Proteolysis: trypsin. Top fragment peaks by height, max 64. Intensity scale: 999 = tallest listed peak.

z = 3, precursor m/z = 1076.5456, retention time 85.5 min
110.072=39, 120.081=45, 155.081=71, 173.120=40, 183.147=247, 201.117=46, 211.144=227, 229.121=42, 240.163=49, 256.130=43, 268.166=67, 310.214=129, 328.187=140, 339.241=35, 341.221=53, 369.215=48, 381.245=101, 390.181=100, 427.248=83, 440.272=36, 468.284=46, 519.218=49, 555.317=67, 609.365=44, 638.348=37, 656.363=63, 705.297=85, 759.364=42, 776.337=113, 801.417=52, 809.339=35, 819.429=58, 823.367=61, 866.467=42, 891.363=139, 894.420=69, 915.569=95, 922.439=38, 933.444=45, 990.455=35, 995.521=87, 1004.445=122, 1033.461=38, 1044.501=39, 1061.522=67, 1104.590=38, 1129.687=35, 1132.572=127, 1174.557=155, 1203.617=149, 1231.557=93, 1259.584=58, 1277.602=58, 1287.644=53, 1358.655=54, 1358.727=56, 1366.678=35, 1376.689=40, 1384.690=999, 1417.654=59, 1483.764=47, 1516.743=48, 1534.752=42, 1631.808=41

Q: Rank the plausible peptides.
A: LDVVQTYNQDTVTGPLVPLVAIDAWEHAY
Estimated probability: 99%

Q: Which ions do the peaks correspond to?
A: 390.18 y3; 519.22 y4; 705.30 y5; 776.34 y6; 891.36 y7; 1004.45 y8; 1174.56 y10; 1287.64 y11; 1384.69 y12; 1483.76 y13; 229.12 b2; 328.19 b3; 427.25 b4; 555.32 b5; 656.36 b6; 819.43 b7; 1061.52 b9; 1277.60 b11; 1376.69 b12; 1534.75 b14; 1631.81 b15; 1366.68 y12-H2O; 638.35 b6-H2O; 801.42 b7-H2O; 1044.50 b9-NH3; 1259.58 b11-H2O; 1358.66 b12-H2O; 1516.74 b14-H2O; 155.08 int GP; 211.14 int PL; 256.13 int TGP; 268.17 int GPL; 310.21 int PLV; 369.22 int TGPL; 609.37 int PLVAID; 110.07 immonium H

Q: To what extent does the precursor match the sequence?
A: theoretical_mz=1076.5468; error=-1.1 ppm.

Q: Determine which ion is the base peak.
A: The peak at m/z 1384.690 is y12: the last 12 residues (PLVAIDAWEHAY), charge 1+.

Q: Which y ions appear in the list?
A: y3, y4, y5, y6, y7, y8, y10, y11, y12 and y13.